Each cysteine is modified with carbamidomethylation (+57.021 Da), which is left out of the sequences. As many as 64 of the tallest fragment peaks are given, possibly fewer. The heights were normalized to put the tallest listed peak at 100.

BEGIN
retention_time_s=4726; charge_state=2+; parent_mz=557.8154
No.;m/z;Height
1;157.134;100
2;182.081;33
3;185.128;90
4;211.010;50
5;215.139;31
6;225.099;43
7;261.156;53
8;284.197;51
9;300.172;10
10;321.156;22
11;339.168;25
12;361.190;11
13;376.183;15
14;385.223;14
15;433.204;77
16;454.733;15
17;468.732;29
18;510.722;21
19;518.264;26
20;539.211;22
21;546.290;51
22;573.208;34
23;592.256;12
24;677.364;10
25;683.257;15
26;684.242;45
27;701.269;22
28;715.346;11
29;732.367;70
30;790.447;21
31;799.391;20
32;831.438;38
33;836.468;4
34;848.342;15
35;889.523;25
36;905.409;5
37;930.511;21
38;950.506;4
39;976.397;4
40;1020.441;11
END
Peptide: AIVVWIGDNK
Confidence: high, 99%
Monoisotopic mass: 1113.6182 Da
Matched intensity: 52%
Bonds covered: 7 of 9
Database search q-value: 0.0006
Assignments:
m/z 157.134: a2
m/z 185.128: b2
m/z 261.156: y2
m/z 284.197: b3
m/z 300.172: int(WI)
m/z 376.183: y3
m/z 385.223: int(VVW)
m/z 433.204: y4
m/z 546.290: y5
m/z 715.346: y6-NH3
m/z 732.367: y6
m/z 831.438: y7
m/z 836.468: b8-H2O
m/z 930.511: y8
m/z 950.506: b9-H2O

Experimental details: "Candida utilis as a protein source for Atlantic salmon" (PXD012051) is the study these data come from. The specimen is from Salmo salar. Sample conditions: material: blood plasma. The proteins underwent trypsin digestion. These spectra were measured on Q Exactive.